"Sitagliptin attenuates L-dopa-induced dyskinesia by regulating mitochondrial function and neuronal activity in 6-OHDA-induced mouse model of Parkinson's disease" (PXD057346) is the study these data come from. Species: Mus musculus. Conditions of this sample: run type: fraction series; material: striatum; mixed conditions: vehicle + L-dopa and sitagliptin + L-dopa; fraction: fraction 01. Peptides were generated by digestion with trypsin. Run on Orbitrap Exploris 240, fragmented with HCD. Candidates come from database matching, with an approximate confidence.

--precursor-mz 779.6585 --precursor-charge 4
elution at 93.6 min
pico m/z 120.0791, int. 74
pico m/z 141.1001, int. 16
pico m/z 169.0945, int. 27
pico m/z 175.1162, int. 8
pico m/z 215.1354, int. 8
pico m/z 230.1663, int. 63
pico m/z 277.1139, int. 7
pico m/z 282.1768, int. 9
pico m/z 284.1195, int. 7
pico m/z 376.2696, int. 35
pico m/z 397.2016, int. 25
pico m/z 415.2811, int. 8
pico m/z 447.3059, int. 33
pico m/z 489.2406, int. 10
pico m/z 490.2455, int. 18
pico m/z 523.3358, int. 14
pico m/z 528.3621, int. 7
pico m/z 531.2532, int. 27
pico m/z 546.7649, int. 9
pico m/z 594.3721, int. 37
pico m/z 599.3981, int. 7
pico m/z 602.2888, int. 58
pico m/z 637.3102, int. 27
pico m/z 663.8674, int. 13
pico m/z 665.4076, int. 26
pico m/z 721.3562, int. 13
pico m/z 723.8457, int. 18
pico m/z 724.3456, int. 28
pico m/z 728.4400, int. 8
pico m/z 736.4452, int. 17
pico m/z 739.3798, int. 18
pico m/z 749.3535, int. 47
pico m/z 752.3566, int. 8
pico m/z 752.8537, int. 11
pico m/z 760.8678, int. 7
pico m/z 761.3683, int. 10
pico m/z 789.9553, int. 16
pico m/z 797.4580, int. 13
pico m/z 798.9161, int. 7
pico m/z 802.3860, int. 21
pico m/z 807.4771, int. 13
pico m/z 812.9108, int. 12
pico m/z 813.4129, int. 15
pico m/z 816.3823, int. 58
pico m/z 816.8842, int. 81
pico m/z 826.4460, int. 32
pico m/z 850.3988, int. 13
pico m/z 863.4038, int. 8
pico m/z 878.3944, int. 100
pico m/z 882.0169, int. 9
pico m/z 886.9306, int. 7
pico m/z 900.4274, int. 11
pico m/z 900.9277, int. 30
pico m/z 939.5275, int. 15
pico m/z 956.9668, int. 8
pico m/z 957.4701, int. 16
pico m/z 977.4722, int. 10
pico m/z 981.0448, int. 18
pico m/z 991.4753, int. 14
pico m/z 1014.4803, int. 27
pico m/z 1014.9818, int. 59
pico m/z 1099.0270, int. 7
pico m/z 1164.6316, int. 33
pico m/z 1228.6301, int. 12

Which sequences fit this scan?
[TMT6plex]-DYTRPDLPSGDGQPALDPAIAAAFAK[TMT6plex]
Posterior probability: 99%

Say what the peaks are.
120.0791,immonium F
230.1663,intact tag
282.1768,internal-PAL
284.1195,internal-DPA
376.2696,y1
397.2016,internal-PALD
447.3059,y2
489.2406,b6 2+
490.2455,b2-H2O
594.3721,y3
665.4076,y4
723.8457,b11 2+
724.3456,b11 2+ isotope
736.4452,y5
752.3566,b12 2+
752.8537,b12 2+ isotope
807.4771,y6
816.3823,b13 2+
816.8842,b13 2+ isotope
900.4274,b15 2+
956.9668,b16 2+
957.4701,b16 2+ isotope
977.4722,b6
1014.4803,b17 2+
1014.9818,b17 2+ isotope

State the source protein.
Polypyrimidine tract-binding protein 2 (Ptbp2, Q91Z31), residues 271 to 296.

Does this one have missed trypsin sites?
There are none.